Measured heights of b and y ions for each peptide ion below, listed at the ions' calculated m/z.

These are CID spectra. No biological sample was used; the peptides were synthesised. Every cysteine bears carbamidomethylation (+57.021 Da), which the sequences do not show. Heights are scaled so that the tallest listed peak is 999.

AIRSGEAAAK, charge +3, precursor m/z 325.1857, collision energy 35
145.097	20	y(3)++
147.113	40	y(1)+
171.118	20	b(3)++
180.616	60	y(4)++
185.128	120	b(2)+
218.150	50	y(2)+
243.145	40	b(5)++
273.648	20	y(6)++
289.187	160	y(3)+
307.666	240	b(6)++
317.164	60	y(7)++
341.230	30	b(3)+
343.185	70	b(7)++
360.224	230	y(4)+
378.704	30	b(8)++
395.214	999	y(8)++
414.222	30	b(9)++
451.756	190	y(9)++
485.283	30	b(5)+
489.267	20	y(5)+
614.326	50	b(6)+

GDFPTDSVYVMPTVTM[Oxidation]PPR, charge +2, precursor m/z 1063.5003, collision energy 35
369.224	80	y(3)+
516.260	10	y(4)+
617.308	70	y(5)+
633.251	40	b(6)+
654.328	20	y(11)++
716.376	30	y(6)+
720.284	30	b(7)+
817.424	30	y(7)+
819.352	180	b(8)+
903.942	230	y(16)++
914.476	999	y(8)+
977.476	130	y(17)++
982.415	140	b(9)+
1045.517	949	y(9)+
1081.484	240	b(10)+
1144.585	280	y(10)+
1212.524	430	b(11)+
1307.649	509	y(11)+
1309.577	20	b(12)+
1406.717	70	y(12)+
1410.625	20	b(13)+
1493.749	100	y(13)+
1509.693	50	b(14)+
1608.776	10	y(14)+
1610.741	20	b(15)+
1757.776	140	b(16)+

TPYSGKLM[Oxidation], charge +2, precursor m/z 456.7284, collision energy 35
166.053	30	y(1)+
199.108	150	b(2)+
279.137	40	y(2)+
317.663	10	b(6)++
357.678	380	y(6)++
362.171	140	b(3)+
374.205	20	b(7)++
406.205	999	y(7)++
449.203	70	b(4)+
464.254	280	y(4)+
551.286	539	y(5)+
634.320	20	b(6)+
714.349	519	y(6)+
747.404	30	b(7)+
811.402	20	y(7)+

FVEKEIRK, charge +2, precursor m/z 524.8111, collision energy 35
247.144	425	b(2)+
303.214	100	y(2)+
337.221	100	y(5)++
376.187	175	b(3)+
401.743	599	y(6)++
416.298	724	y(3)+
451.277	824	y(7)++
504.282	175	b(4)+
545.341	674	y(4)+
633.324	300	b(5)+
673.436	624	y(5)+
746.408	50	b(6)+
802.478	999	y(6)+
901.547	50	y(7)+
902.509	125	b(7)+

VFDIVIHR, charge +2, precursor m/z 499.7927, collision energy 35
175.119	103	y(1)+
247.144	190	b(2)+
262.669	69	y(4)++
312.178	224	y(2)+
319.211	52	y(5)++
362.171	448	b(3)+
376.724	276	y(6)++
412.737	34	b(7)++
425.262	723	y(3)+
450.259	534	y(7)++
475.255	207	b(4)+
524.330	758	y(4)+
574.324	155	b(5)+
637.414	310	y(5)+
687.408	69	b(6)+
752.441	999	y(6)+
824.466	103	b(7)+
899.510	52	y(7)+

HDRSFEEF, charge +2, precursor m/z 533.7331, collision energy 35
166.086	70	y(1)+
248.617	10	b(4)++
253.093	60	b(2)+
295.129	30	y(2)+
322.151	40	b(5)++
386.672	240	b(6)++
409.194	30	b(3)+
451.194	999	b(7)++
496.226	30	b(4)+
643.295	40	b(5)+
772.337	170	b(6)+
814.373	90	y(6)+
901.380	120	b(7)+
929.400	100	y(7)+

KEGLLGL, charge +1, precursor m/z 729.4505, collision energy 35
258.145	180	b(2)+
302.207	90	y(3)+
315.166	40	b(3)+
415.292	20	y(4)+
428.250	300	b(4)+
472.313	110	y(5)+
541.334	799	b(5)+
598.356	999	b(6)+
601.356	110	y(6)+

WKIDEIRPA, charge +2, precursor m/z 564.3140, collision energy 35
187.108	30	y(2)+
315.182	180	b(2)+
343.209	70	y(3)+
428.266	190	b(3)+
456.293	190	y(4)+
471.274	190	y(8)++
519.790	80	b(8)++
543.293	140	b(4)+
585.336	150	y(5)+
672.335	60	b(5)+
700.362	430	y(6)+
785.419	30	b(6)+
813.446	999	y(7)+
941.520	110	b(7)+

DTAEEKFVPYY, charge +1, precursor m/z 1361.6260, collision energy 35
546.204	60	b(5)+
674.299	60	b(6)+
688.334	20	y(5)+
816.429	20	y(6)+
821.368	220	b(7)+
920.436	999	b(8)+
945.472	20	y(7)+
1017.489	20	b(9)+
1180.552	90	b(10)+
1246.599	60	y(10)+

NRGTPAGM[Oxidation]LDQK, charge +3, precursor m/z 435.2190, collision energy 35
147.113	116	y(1)+
215.114	46	b(4)++
252.145	46	y(4)++
263.640	302	b(5)++
271.151	46	b(2)+
275.171	256	y(2)+
299.159	906	b(6)++
325.663	232	y(5)++
328.173	349	b(3)+
354.173	743	y(6)++
389.692	23	y(7)++
390.198	534	y(3)+
401.187	581	b(8)++
429.220	999	b(4)+
457.729	581	b(9)++
488.742	46	y(9)++
503.282	651	y(4)+
515.243	256	b(10)++
517.253	23	y(10)++
526.273	46	b(5)+
579.272	604	b(11)++
595.303	70	y(11)++
597.310	465	b(6)+
650.318	209	y(5)+
654.332	163	b(7)+
707.339	720	y(6)+
778.376	93	y(7)+
801.367	46	b(8)+
875.429	46	y(8)+

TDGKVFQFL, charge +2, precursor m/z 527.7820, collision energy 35
217.082	250	b(2)+
274.103	10	b(3)+
279.170	689	y(2)+
388.701	170	b(7)++
391.234	10	y(6)++
402.198	160	b(4)+
407.229	190	y(3)+
462.235	939	b(8)++
501.267	290	b(5)+
554.297	140	y(4)+
648.335	290	b(6)+
653.366	90	y(5)+
776.394	999	b(7)+
781.461	30	y(6)+
838.482	629	y(7)+
923.462	420	b(8)+
953.509	30	y(8)+

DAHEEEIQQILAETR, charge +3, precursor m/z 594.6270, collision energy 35
175.119	75	y(1)+
187.071	21	b(2)+
227.090	32	b(4)++
276.167	226	y(2)+
295.169	43	y(5)++
324.130	21	b(3)+
351.711	75	y(6)++
356.133	21	b(6)++
405.209	279	y(3)+
412.675	75	b(7)++
415.740	54	y(7)++
453.173	32	b(4)+
476.246	924	y(4)+
479.769	140	y(8)++
536.311	75	y(9)++
540.733	999	b(9)++
582.215	505	b(5)+
589.330	774	y(5)+
597.275	32	b(10)++
653.817	999	b(11)++
665.354	32	y(11)++
689.336	516	b(12)++
702.414	247	y(6)+
711.258	129	b(6)+
729.875	32	y(12)++
753.857	279	b(13)++
798.405	54	y(13)++
804.381	140	b(14)++
824.342	193	b(7)+
830.473	215	y(7)+
833.923	32	y(14)++
952.401	107	b(8)+
958.532	21	y(8)+
1080.459	172	b(9)+
1193.543	32	b(10)+

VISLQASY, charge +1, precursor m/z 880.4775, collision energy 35
269.113	45	y(2)+
300.192	45	b(3)+
413.276	68	b(4)+
468.209	340	y(4)+
541.334	568	b(5)+
581.293	170	y(5)+
612.372	999	b(6)+
668.325	363	y(6)+
699.404	919	b(7)+